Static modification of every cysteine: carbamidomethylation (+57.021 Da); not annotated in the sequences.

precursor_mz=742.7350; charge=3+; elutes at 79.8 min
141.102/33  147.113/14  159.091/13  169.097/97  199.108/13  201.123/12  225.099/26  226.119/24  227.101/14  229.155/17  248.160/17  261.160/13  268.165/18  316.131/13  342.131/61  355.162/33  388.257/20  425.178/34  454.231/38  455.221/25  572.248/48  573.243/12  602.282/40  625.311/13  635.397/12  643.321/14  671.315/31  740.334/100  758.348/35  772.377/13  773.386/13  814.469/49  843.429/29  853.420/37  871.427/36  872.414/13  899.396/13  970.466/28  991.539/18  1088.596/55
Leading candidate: HSAEFVSIPAVPEDLFVAAVK (firm)
Modifications: none; Elemental formula: C104H160N24O30; Mass error: +4.5 ppm; Intensity explained: 69%; Cleavages seen: 10 of 20; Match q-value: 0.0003; Species: Madurella mycetomatis
Annotated peaks: {"internal-PA-CO": 141.102, "y1": 147.113, "internal-PA": 169.097, "internal-PE-CO": 199.108, "internal-SI": 201.123, "b2": 225.099, "internal-PE": 227.101, "y2-NH3": 229.155, "internal-LF": 261.160, "internal-PAV": 268.165, "internal-PED": 342.131, "y4": 388.257, "b4": 425.178, "b5": 572.248, "internal-PEDLF": 602.282, "a6": 643.321, "b6": 671.315, "b7-H2O": 740.334, "b7": 758.348, "b8-H2O": 853.420, "b8": 871.427, "y9": 991.539, "y10": 1088.596}

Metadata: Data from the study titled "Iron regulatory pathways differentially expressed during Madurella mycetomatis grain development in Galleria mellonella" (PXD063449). The sample originates from Madurella mycetomatis. Sample details: strain: MM55; material: mycelia; treatment: iron limitation; time: 7 days; medium: iron-deplete yeast nitrogen base with glucose and glutamine, pH 6.5; extract: SDS lysate, FASP tryptic digest. The digestion used trypsin. These are HCD spectra acquired on Q Exactive.